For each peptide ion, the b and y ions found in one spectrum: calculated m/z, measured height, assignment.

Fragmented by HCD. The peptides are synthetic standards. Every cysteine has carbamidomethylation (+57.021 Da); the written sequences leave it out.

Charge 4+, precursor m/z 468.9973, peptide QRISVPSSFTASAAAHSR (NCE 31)
175.1190;19 (y1+)
200.1086;7 (y3++)
235.6271;3 (y4++)
243.1452;8 (b4++)
262.1510;12 (y2+)
271.1457;4 (y5++)
285.1670;3 (b2+)
292.6794;2 (b5++)
306.6642;8 (y6++)
350.1803;18 (y7++)
385.6988;12 (y8++)
399.2099;23 (y3+)
430.5460;25 (y13+++)
436.2227;22 (y9++)
470.2470;37 (y4+)
485.2831;55 (b4+)
509.7569;9 (y10++)
541.2841;40 (y5+)
553.2729;11 (y11++)
584.3515;100 (b5+)
596.7889;11 (y12++)
612.3212;27 (y6+)
645.3153;13 (y13++)
699.3533;63 (y7+)
768.4363;4 (b7+)
770.3904;41 (y8+)
855.4683;4 (b8+)
871.4380;29 (y9+)
1018.5065;3 (y10+)

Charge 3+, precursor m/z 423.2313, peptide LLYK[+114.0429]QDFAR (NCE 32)
175.1190;19 (y1+)
227.1754;20 (b2+)
246.1561;20 (y2+)
393.2245;52 (y3+)
439.7276;14 (y6++)
508.2514;56 (y4+)
521.2593;19 (y7++)
577.8013;3 (y8++)
636.3100;100 (y5+)
878.4479;27 (y6+)
1041.5112;4 (y7+)

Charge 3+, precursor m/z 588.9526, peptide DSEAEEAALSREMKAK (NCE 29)
147.1128;3 (y1+)
203.0663;15 (b2+)
218.1499;7 (y2+)
332.1089;12 (b3+)
403.1460;6 (b4+)
425.2342;2 (y7++)
477.2854;2 (y4+)
481.7762;5 (y8++)
517.2948;10 (y9++)
532.1885;1 (b5+)
552.8134;19 (y10++)
617.3347;34 (y11++)
681.8559;57 (y12++)
717.3745;100 (y13++)
781.8958;43 (y14++)
825.4118;2 (y15++)
962.5452;1 (y8+)

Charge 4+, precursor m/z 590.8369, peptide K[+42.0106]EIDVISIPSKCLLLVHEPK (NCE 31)
147.1128;6 (y1+)
187.1077;1 (y3++)
244.1656;26 (y2+)
300.1554;14 (b2+)
305.1714;1 (y5++)
361.7134;2 (y6++)
370.7131;4 (b6++)
373.2082;4 (y3+)
413.2395;6 (b3+)
414.2291;7 (b7++)
474.2709;23 (y12+++)
510.2671;15 (y4+)
528.2664;15 (b4+)
609.3355;16 (y5+)
618.8603;6 (y10++)
627.3348;31 (b5+)
662.3763;12 (y11++)
706.3940;2 (b18+++)
706.8763;2 (b12++)
710.9027;100 (y12++)
722.4196;15 (y6+)
740.4189;7 (b6+)
767.4447;9 (y13++)
810.9608;16 (y14++)
827.4509;8 (b7+)
835.5036;6 (y7+)
867.5027;5 (y15++)
948.5877;2 (y8+)
1108.6183;8 (y9+)

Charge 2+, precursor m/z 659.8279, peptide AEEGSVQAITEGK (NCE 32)
147.1128;4 (y1+)
201.0870;100 (b2+)
204.1343;34 (y2+)
330.1296;11 (b3+)
333.1768;15 (y3+)
387.1510;4 (b4+)
434.2245;76 (y4+)
474.1831;4 (b5+)
547.3086;27 (y5+)
559.7880;2 (y11++)
573.2515;3 (b6+)
618.3457;50 (y6+)
701.3101;2 (b7+)
746.4043;53 (y7+)
772.3472;4 (b8+)
845.4727;30 (y8+)
932.5048;20 (y9+)
989.5262;52 (y10+)
1118.5688;40 (y11+)

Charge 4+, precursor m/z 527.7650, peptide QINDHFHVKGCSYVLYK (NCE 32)
147.1128;89 (y1+)
242.1499;7 (b2+)
310.1761;100 (y2+)
423.2602;73 (y3+)
471.2198;4 (b4+)
496.2408;5 (b8++)
500.9271;19 (y12+++)
522.3286;65 (y4+)
546.6134;43 (y13+++)
559.2892;23 (y9++)
584.9557;19 (y14+++)
608.2787;7 (b5+)
608.8234;24 (y10++)
622.9700;61 (y15+++)
660.6647;5 (y16+++)
677.3528;39 (y11++)
685.3920;18 (y5+)
750.8870;24 (y12++)
772.4240;16 (y6+)
989.4761;35 (y8+)
990.4935;14 (y16++)
1117.5710;24 (y9+)